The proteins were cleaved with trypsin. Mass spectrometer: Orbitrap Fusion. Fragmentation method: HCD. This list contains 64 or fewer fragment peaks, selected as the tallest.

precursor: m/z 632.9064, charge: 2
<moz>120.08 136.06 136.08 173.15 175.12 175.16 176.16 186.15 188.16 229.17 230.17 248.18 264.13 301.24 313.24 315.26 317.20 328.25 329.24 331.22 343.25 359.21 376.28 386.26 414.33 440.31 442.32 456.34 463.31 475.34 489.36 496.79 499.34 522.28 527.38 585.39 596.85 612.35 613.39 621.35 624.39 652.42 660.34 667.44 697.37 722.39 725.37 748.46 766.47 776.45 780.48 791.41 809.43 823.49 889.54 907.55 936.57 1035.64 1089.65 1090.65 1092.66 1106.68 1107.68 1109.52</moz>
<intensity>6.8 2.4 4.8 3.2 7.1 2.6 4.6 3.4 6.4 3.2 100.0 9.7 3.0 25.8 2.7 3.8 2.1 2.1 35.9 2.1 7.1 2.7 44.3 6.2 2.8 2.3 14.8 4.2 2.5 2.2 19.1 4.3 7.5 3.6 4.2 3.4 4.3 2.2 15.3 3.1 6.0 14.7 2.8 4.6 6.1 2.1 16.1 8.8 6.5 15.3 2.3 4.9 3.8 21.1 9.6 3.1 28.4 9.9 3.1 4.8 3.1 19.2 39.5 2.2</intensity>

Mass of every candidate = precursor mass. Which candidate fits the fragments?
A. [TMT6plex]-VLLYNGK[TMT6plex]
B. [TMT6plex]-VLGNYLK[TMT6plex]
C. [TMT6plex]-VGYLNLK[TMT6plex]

Best fit: B

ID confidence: 0.99
Fragment matches:
  376.28 y1
  489.36 y2
  652.42 y3
  766.47 y4
  823.49 y5
  936.57 y6
  329.24 b1
  442.32 b2
  499.34 b3
  613.39 b4
  776.45 b5
  889.54 b6
  748.46 y4-H2O
  301.24 a1
  414.33 a2
  585.39 a4
  624.39 precursor-NH3(2+)
  136.08 imm Y
  230.17 whole tag